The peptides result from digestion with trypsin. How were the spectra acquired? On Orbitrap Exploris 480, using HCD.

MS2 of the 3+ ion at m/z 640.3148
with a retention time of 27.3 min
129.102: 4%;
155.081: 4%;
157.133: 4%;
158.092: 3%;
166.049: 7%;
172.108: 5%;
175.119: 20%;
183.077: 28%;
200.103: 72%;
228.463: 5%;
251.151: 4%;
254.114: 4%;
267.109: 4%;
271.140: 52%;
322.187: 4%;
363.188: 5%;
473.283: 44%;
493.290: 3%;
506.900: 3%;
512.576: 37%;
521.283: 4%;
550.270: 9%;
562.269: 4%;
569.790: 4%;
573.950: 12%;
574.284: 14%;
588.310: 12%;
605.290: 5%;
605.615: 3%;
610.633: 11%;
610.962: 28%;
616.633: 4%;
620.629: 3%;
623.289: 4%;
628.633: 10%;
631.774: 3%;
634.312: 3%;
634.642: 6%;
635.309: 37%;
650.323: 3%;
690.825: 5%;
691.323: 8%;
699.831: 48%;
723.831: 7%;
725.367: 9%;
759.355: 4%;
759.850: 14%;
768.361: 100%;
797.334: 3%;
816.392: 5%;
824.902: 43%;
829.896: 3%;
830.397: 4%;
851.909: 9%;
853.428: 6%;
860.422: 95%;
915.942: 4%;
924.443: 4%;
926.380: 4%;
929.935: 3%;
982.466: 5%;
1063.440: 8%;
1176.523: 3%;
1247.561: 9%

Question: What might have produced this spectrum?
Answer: AQALHEMREQHDAQVR - almost certain

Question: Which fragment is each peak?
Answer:
158.09 y(1)-NH3+
172.11 a(2)+
175.12 y(1)+
183.08 b(2)-NH3+
200.10 b(2)+
251.15 int(LH)
254.11 b(3)-NH3+
267.11 int(HE)
271.14 b(3)+
322.19 int(ALH)
363.19 y(6)++
473.28 y(4)+
493.29 a(5)+
521.28 b(5)+
550.27 y(13)+++
569.79 y(9)++
573.95 y(14)+++
574.28 y(14)+++ isotope
588.31 y(5)+
616.63 y(15)+++
634.31 p-H2O+++
634.64 p-NH3+++
635.31 y(10)++
650.32 b(6)+
690.83 y(11)-H2O++
691.32 y(11)-NH3++
699.83 y(11)++
723.83 b(12)++
725.37 y(6)+
759.36 b(13)++
759.85 y(12)-NH3++
768.36 y(12)++
816.39 y(13)-NH3++
824.90 y(13)++
851.91 y(14)-NH3++
853.43 y(7)+
860.42 y(14)++
915.94 y(15)-NH3++
924.44 y(15)++
982.47 y(8)+